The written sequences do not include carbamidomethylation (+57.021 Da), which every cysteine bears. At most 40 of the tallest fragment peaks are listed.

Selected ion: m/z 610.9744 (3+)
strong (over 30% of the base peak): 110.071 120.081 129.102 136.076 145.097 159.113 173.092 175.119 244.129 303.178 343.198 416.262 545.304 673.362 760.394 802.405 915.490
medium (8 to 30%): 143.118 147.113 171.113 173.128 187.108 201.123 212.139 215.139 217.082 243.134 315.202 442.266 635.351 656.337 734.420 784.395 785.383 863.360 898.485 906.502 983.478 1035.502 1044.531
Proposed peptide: TAAVVTDEELEQELQR
Estimated confidence: 99%
Mods: none; Precursor mass error: +0.4 ppm; Backbone bonds with an ion: 12 of 15
Annotated peaks: 143.118: int AV-CO, 145.097: a2, 171.113: int AV, 173.092: b2, 173.128: int VT-CO, 175.119: y1, 201.123: int VT, 215.139: int EL-CO, 217.082: int TD, 243.134: int EL, 244.129: b3, 303.178: y2, 315.202: a4, 343.198: b4, 416.262: y3, 442.266: b5, 545.304: y4, 656.337: y5-NH3, 673.362: y5, 784.395: y6-H2O, 785.383: y6-NH3, 802.405: y6, 915.490: y7, 1044.531: y8

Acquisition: The proteins had been digested by trypsin. Run on Orbitrap Exploris 480, fragmented with HCD.